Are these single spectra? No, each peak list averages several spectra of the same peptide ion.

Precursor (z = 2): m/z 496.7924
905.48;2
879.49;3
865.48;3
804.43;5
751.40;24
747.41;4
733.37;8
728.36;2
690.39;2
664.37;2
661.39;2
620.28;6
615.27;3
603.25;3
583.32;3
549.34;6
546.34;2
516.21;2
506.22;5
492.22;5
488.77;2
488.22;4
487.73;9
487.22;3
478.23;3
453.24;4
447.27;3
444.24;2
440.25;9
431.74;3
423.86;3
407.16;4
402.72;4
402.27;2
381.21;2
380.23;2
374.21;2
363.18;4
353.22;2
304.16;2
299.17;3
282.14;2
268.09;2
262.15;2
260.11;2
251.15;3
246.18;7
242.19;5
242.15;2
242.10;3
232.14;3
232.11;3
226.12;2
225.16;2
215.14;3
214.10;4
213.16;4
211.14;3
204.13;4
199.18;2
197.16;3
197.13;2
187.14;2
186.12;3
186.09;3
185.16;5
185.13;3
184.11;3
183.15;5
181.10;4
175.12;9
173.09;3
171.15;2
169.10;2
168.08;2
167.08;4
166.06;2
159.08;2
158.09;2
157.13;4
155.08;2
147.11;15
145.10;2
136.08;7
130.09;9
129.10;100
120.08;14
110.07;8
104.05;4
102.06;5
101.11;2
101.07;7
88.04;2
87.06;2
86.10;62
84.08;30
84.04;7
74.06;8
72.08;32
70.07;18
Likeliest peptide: LKSDFGVVK - 0.99
Chemical formula: C46H77N11O13
Share of listed intensity explained: 56%
Bond coverage: 7 of 8
Protein: tRNA threonylcarbamoyladenosine dehydratase (tcdA, Q46927)
Residues the ladder does not order: G6-V7
Interpreted peaks:
72.08 → imm(V)
84.08 → imm(K-NH3)
86.10 → imm(L/I)
88.04 → imm(D)
101.11 → imm(K)
120.08 → imm(F)
129.10 → y1-H2O
130.09 → y1-NH3
147.11 → y1
225.16 → b2-NH3
242.19 → b2
246.18 → y2
304.16 → internal FGV
374.21 → b7++
402.27 → y4
407.16 → internal SDFG
431.74 → y8-NH3++
440.25 → y8++
444.24 → b4
478.23 → internal KSDF
549.34 → y5
664.37 → y6
747.41 → b7
751.40 → y7
879.49 → y8

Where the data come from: This one is from Escherichia coli. Precursor fragmentation: HCD.